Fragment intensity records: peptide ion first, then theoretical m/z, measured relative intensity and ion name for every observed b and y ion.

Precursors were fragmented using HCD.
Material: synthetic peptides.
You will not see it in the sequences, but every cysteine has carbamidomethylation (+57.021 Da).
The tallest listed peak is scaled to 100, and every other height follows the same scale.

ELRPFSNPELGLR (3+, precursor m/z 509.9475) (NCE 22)
175.119[4.0%] "y(1)"
243.134[2.0%] "b(2)"
288.203[2.0%] "y(2)"
342.706[100.0%] "y(6)++"
345.224[24.0%] "y(3)"
399.235[2.0%] "b(3)"
399.727[5.0%] "y(7)++"
422.719[6.0%] "b(7)++"
458.309[38.0%] "y(4)"
471.246[6.0%] "b(8)++"
535.767[9.0%] "b(9)++"
565.304[1.0%] "y(10)++"
587.351[13.0%] "y(5)"
592.309[3.0%] "b(10)++"
643.356[9.0%] "b(5)"
684.404[41.0%] "y(6)"
699.896[5.0%] "y(12)++"
730.388[8.0%] "b(6)"
844.431[43.0%] "b(7)"
1070.526[2.0%] "b(9)"

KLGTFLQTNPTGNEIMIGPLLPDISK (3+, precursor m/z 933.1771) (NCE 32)
147.113[3.0%] "y(1)"
234.145[12.0%] "y(2)"
242.186[3.0%] "b(2)"
299.208[1.0%] "b(3)"
347.229[11.0%] "y(3)"
400.255[3.0%] "b(4)"
441.768[8.0%] "y(8)++"
462.256[3.0%] "y(4)"
547.324[6.0%] "b(5)"
559.309[100.0%] "y(5)"
592.341[1.0%] "y(11)++"
601.332[1.0%] "b(11)++"
629.843[1.0%] "b(12)++"
660.408[10.0%] "b(6)"
672.393[16.0%] "y(6)"
686.865[5.0%] "b(13)++"
751.386[25.0%] "b(14)++"
785.477[5.0%] "y(7)"
788.466[8.0%] "b(7)"
798.937[2.0%] "y(15)++"
807.928[4.0%] "b(15)++"
873.448[1.0%] "b(16)++"
882.529[32.0%] "y(8)"
889.514[6.0%] "b(8)"
939.551[51.0%] "y(9)"
1003.557[21.0%] "b(9)"
1052.635[16.0%] "y(10)"
1183.676[15.0%] "y(11)"
1201.658[4.0%] "b(11)"
1258.679[3.0%] "b(12)"
1296.760[4.0%] "y(12)"
1372.722[2.0%] "b(13)"
1501.765[4.0%] "b(14)"
1614.849[2.0%] "b(15)"
1745.889[1.0%] "b(16)"

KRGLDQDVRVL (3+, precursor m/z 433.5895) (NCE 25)
132.102[27.4%] "y(1)"
228.158[4.8%] "b(4)++"
285.672[100.0%] "b(5)++"
349.701[14.5%] "b(6)++"
365.216[12.9%] "y(6)++"
387.271[45.2%] "y(3)"
407.214[64.5%] "b(7)++"
455.309[11.3%] "b(4)"
486.340[85.5%] "y(4)"
534.799[11.3%] "b(9)++"
570.336[56.4%] "b(5)"
584.333[14.5%] "b(10)++"
585.833[14.5%] "y(10)++"
601.367[93.6%] "y(5)"
729.425[51.6%] "y(6)"

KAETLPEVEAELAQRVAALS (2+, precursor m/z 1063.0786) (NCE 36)
200.139[21.0%] "b(2)"
219.134[2.0%] "y(2)"
329.182[44.0%] "b(3)"
430.230[23.0%] "b(4)"
543.314[100.0%] "b(5)"
616.378[7.0%] "y(6)"
640.366[3.0%] "b(6)"
744.436[7.0%] "y(7)"
755.393[2.0%] "b(14)++"
769.409[6.0%] "b(7)"
791.925[1.0%] "y(15)++"
815.473[12.0%] "y(8)"
833.444[3.0%] "b(15)++"
868.477[6.0%] "b(8)"
882.978[2.0%] "b(16)++"
918.497[3.0%] "b(17)++"
928.557[16.0%] "y(9)"
954.015[5.0%] "b(18)++"
1010.557[6.0%] "b(19)++"
1057.600[8.0%] "y(10)"
1068.557[2.0%] "b(10)"
1128.637[19.0%] "y(11)"
1197.600[2.0%] "b(11)"
1257.680[19.0%] "y(12)"
1310.684[1.0%] "b(12)"
1356.748[9.0%] "y(13)"
1485.791[2.0%] "y(14)"
1582.844[11.0%] "y(15)"

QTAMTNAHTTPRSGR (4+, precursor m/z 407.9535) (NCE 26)
230.114[3.2%] "b(2)"
286.667[3.2%] "y(5)++"
304.498[19.0%] "y(8)+++"
328.177[12.7%] "y(9)+++"
337.191[6.3%] "y(6)++"
366.192[17.5%] "y(10)+++"
387.714[49.2%] "y(7)++"
399.874[100.0%] "y(11)+++"
437.547[15.9%] "b(12)+++"
443.554[76.2%] "y(12)+++"
456.244[61.9%] "y(8)++"
467.233[46.0%] "y(13)+++"
491.762[44.4%] "y(9)++"
500.916[4.8%] "y(14)+++"
548.784[50.8%] "y(10)++"
599.308[84.1%] "y(11)++"
655.817[3.2%] "b(12)++"
664.828[20.6%] "y(12)++"

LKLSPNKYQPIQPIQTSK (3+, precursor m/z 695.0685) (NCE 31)
147.113[6.0%] "y(1)"
234.145[8.0%] "y(2)"
242.186[43.0%] "b(2)"
270.181[15.0%] "b(5)++"
335.193[14.0%] "y(3)"
337.198[5.0%] "y(6)++"
355.270[21.0%] "b(3)"
442.302[12.0%] "b(4)"
463.251[17.0%] "y(4)"
472.782[1.0%] "b(8)++"
506.295[17.0%] "y(9)++"
536.811[9.0%] "b(9)++"
576.335[6.0%] "y(5)"
585.338[9.0%] "b(10)++"
641.880[7.0%] "b(11)++"
653.398[3.0%] "b(6)"
673.388[100.0%] "y(6)"
705.909[7.0%] "b(12)++"
715.904[3.0%] "y(12)++"
772.925[1.0%] "y(13)++"
781.493[4.0%] "b(7)"
801.446[22.0%] "y(7)"
821.452[35.0%] "y(14)++"
864.968[27.0%] "y(15)++"
914.531[9.0%] "y(8)"
921.510[31.0%] "y(16)++"
944.556[4.0%] "b(8)"
985.557[2.0%] "y(17)++"
1011.583[81.0%] "y(9)"
1072.615[19.0%] "b(9)"
1139.642[8.0%] "y(10)"
1282.752[2.0%] "b(11)"
1302.705[12.0%] "y(11)"
1410.810[4.0%] "b(12)"
1430.800[2.0%] "y(12)"

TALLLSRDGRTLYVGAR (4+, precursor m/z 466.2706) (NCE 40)
173.092[34.0%] "b(2)"
175.119[45.0%] "y(1)"
246.156[3.0%] "y(2)"
286.176[3.0%] "b(3)"
303.178[16.0%] "y(3)"
402.246[18.0%] "y(4)"
450.913[5.0%] "y(12)+++"
488.607[19.0%] "y(13)+++"
496.785[100.0%] "y(9)++"
520.635[1.0%] "b(14)+++"
526.302[36.0%] "y(14)+++"
542.317[1.0%] "b(10)++"
554.299[8.0%] "y(10)++"
563.997[67.0%] "y(15)+++"
565.309[21.0%] "y(5)"
587.676[33.0%] "y(16)+++"
632.349[2.0%] "y(11)++"
675.865[3.0%] "y(12)++"
678.393[11.0%] "y(6)"
732.408[2.0%] "y(13)++"
779.441[15.0%] "y(7)"
780.449[37.0%] "b(14)++"

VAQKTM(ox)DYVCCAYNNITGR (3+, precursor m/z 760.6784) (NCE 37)
171.113[35.0%] "b(2)"
175.119[66.0%] "y(1)"
232.140[34.0%] "y(2)"
299.171[18.0%] "b(3)"
333.188[56.0%] "y(3)"
395.692[11.0%] "b(7)++"
446.272[24.0%] "y(4)"
528.314[10.0%] "b(5)"
560.315[58.0%] "y(5)"
674.358[98.0%] "y(6)"
675.349[23.0%] "b(6)"
790.376[53.0%] "b(7)"
837.421[100.0%] "y(7)"
908.458[94.0%] "y(8)"
953.440[25.0%] "b(8)"
1052.508[12.0%] "b(9)"
1068.489[71.0%] "y(9)"
1228.520[80.0%] "y(10)"
1327.588[13.0%] "y(11)"

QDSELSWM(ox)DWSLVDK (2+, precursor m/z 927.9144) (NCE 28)
147.113[24.0%] "y(1)"
244.093[26.0%] "b(2)"
262.140[44.0%] "y(2)"
331.125[7.0%] "b(3)"
361.208[26.0%] "y(3)"
460.167[29.0%] "b(4)"
561.324[30.0%] "y(5)"
573.251[15.0%] "b(5)"
660.284[9.0%] "b(6)"
698.334[10.0%] "y(11)++"
747.404[14.0%] "y(6)"
862.430[25.0%] "y(7)"
1009.466[40.0%] "y(8)"
1195.545[38.0%] "y(9)"
1282.577[100.0%] "y(10)"
1395.661[18.0%] "y(11)"
1611.736[13.0%] "y(13)"

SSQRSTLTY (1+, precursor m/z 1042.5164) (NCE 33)
175.071[8.0%] "b(2)"
283.129[17.0%] "y(2)"
303.130[8.0%] "b(3)"
459.231[100.0%] "b(4)"
546.263[30.0%] "b(5)"
647.311[29.0%] "b(6)"
740.394[18.0%] "y(6)"
760.395[36.0%] "b(7)"
861.442[63.0%] "b(8)"
868.452[16.0%] "y(7)"